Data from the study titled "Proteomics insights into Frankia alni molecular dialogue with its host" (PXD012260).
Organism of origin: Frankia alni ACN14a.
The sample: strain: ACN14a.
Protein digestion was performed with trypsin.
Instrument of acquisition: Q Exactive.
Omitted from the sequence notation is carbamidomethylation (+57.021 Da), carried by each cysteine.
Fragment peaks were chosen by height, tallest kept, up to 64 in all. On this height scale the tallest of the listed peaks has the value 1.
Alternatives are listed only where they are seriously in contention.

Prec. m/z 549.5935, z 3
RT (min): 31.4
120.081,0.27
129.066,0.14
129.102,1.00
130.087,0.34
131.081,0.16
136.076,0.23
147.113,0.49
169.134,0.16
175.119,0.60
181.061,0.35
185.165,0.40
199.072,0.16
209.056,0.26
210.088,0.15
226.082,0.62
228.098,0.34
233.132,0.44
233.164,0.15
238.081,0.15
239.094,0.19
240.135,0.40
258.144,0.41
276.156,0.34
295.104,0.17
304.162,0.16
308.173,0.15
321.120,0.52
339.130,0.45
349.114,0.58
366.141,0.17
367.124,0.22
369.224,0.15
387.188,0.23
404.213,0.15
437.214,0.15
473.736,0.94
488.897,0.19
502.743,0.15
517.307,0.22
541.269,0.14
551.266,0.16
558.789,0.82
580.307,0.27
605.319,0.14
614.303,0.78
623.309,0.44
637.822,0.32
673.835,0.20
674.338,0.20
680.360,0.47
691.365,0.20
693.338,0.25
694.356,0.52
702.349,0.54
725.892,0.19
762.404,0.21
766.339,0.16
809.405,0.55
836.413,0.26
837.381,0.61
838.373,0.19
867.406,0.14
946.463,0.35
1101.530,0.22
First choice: ENGTEGLHEYLQEK - secure, 99%
PTMs: none; Calculated monoisotopic mass: 1645.7584 Da; Backbone bonds with an ion: 10 of 13; From protein: Aldehyde dehydrogenase (FRAAL3411, Q0RKA3); Protein positions: 457-470; Measured neutral mass: 1645.759 Da
Interpreted peaks: {"y1-H2O": 129.10, "y1-NH3": 130.09, "imm Y": 136.08, "y1": 147.11, "b2-H2O": 226.08, "y2-H2O": 258.14, "y2": 276.16, "GLH internal": 308.17, "y3-NH3": 387.19, "y3": 404.21, "EGLH internal": 437.21, "y7++": 473.74, "y9++": 558.79, "y10-H2O++": 614.30, "y10++": 623.31, "y11++": 673.84, "y11++ 13C": 674.34, "y5": 680.36, "y12-H2O++": 693.34, "y12++": 702.35, "y6": 809.41, "b8": 838.37, "y7": 946.46}